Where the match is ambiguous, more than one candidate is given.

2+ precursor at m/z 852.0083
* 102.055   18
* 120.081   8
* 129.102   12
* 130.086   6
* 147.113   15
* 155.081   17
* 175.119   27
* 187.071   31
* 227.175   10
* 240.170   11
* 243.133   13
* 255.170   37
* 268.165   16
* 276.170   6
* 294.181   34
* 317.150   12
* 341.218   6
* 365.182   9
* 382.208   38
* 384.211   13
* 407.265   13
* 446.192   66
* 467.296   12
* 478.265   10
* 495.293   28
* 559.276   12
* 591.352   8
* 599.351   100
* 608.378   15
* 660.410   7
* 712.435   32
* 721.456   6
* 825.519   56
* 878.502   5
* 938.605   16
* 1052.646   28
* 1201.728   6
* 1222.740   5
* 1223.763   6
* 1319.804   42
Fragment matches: 175.119 [y1 +R], 599.351 [y5], 712.435 [y6 +I], 825.519 [y7 +L], 938.605 [y8 +I], 1052.646 [y9 +N], 1222.740 [y11 +GL], 1319.804 [y12 +P], 660.410 [y12²⁺], 255.170 [b2 +[+27.9949]-IL], 384.211 [b3 +E], 878.502 [b8], 1201.728 [b11 +LIP], 227.175 [a2], 155.081 [int PG], 243.133 [int LE], 268.165 [int PGL], 341.218 [int LNI], 382.208 [int PGLN], 495.293 [int PGLNI], 608.378 [int PGLNIL], 102.055 [E immonium]
Proposed peptides:
- [+27.9949]-ILEPGLNILIPVLDR, 0.85
Modifications: formylation on the N-terminus
Formula: C79H135N19O22
Calculated mass: 1702.0029 Da
Intensity explained: 66%
Bonds covered: 10 of 14
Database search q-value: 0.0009
Source protein: Stomatin-like protein 2, mitochondrial (STOML2, Q9UJZ1)
Residues: 58-72

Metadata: Organism of origin: Homo sapiens. Sample details: strain: VCaP; material: prostate cancer cell line. Proteolysis was carried out with trypsin. MS/MS on Q Exactive Plus, fragmentation by HCD.